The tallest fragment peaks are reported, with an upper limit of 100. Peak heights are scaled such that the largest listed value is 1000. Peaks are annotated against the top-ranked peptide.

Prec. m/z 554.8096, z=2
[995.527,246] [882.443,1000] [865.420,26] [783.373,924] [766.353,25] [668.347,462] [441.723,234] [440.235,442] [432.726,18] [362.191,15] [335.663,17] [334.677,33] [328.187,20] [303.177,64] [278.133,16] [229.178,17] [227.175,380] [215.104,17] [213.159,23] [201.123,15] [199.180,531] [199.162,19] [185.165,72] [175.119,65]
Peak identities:
175.119 → y1 +R
303.177 → y2 +Q
440.235 → y3 +H
278.133 → y4^2 +D
668.347 → y5 +L
334.677 → y5^2
783.373 → y6 +D
882.443 → y7 +V
441.723 → y7^2
995.527 → y8 +L
227.175 → b2 +LL
766.353 → y6-NH3
865.420 → y7-NH3
199.180 → a2
185.165 → int LV-CO
213.159 → int LV
215.104 → int VD
328.187 → int LVD
Proposed sequence: LLVDLDHQR (prob. 99%)
Formula: C48H81N15O15 | Calculated mass: 1107.6037 Da | Bonds covered: 8 of 8 | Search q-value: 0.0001 | From protein: Myosin-9 (MYH9, P35579) | Position in protein: 1425-1433 | Organism: Homo sapiens | Observed mass: 1107.605 Da | Specificity: one end was not made by the enzyme | Order not shown by the fragments: none

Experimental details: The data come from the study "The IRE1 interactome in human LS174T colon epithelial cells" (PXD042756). Species sampled: Homo sapiens. For digestion, trypsin was used. The spectra were recorded on Q Exactive. Multiply charged fragments may be listed at their singly charged m/z, since the data were charge-deconvoluted.